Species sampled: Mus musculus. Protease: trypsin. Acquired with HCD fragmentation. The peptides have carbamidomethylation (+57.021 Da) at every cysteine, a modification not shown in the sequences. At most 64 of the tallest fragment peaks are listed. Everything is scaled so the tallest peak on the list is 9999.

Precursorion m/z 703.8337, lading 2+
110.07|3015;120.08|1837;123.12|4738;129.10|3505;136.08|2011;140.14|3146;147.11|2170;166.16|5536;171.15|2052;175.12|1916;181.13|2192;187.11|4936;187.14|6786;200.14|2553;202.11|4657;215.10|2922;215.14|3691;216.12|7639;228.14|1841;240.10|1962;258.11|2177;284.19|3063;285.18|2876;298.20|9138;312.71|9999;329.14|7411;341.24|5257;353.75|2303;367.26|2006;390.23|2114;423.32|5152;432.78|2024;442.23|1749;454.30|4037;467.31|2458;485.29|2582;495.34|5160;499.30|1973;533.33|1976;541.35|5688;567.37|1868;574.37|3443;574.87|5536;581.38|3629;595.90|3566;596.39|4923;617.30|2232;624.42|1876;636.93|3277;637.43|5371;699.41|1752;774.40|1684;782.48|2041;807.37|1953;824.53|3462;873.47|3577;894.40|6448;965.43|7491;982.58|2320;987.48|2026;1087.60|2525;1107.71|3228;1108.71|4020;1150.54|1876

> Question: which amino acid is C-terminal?
Lysine [K].

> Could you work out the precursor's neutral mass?
1405.653 Da, calculated as (m/z − 1.00728) × 2.

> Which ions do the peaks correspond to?
147.11 y1 +K
390.23 y4 +GSV
807.37 y8
894.40 y9 +S
965.43 y10 +A
215.10 b2 +DV
329.14 b3 +N
442.23 b4 +L
129.10 y1-18
187.11 a2

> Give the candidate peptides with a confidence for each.
DVNLASCAADGSVK [99%]

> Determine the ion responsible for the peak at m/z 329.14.
The peak at m/z 329.14 comes from b3, that is, the first 3 residues (DVN), charge 1+.

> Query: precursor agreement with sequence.
theoretical_mz=703.8326; error=+1.5 ppm.